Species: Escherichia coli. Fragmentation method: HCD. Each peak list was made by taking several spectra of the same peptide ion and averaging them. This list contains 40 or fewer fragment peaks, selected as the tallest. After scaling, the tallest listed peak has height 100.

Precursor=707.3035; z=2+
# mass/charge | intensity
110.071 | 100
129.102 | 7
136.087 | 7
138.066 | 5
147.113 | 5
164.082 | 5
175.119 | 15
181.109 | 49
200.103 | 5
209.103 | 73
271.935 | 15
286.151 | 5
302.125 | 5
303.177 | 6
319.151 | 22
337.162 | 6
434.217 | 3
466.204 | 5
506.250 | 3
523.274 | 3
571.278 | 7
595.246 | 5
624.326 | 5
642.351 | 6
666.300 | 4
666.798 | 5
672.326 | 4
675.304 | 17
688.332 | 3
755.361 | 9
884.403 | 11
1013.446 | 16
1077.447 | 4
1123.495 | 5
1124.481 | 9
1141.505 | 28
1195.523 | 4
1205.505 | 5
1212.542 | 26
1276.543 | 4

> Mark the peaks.
175.12 (y(1) +R), 303.18 (y(2) +Q), 434.22 (y(3) +M), 571.28 (y(4) +H), 672.33 (y(5) +T), 1077.45 (y(8) +EEM[Oxidation]), 1205.51 (y(9) +Q), 1276.54 (y(10) +A), 209.10 (b(2) +HA), 337.16 (b(3) +Q), 466.20 (b(4) +E), 595.25 (b(5) +E), 286.15 (y(2)-17), 755.36 (y(6)-64), 884.40 (y(7)-64), 1013.45 (y(8)-64), 1141.51 (y(9)-64), 1212.54 (y(10)-64), 319.15 (b(3)-18), 181.11 (a(2)), 675.30 (parent-64(2+)), 200.10 (int(AQ)), 110.07 (imm(H))

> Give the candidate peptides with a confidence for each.
HAQEEM[Oxidation]THMQR (confidence 0.99)

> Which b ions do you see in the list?
b2, b3, b4 and b5.

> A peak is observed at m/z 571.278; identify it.
The peak at m/z 571.278 is assigned to y(4), which represents the last 4 residues (HMQR), charge 1+.

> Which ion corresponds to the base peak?
The peak at m/z 110.071 is the ion imm(H), which here means the immonium ion of histidine.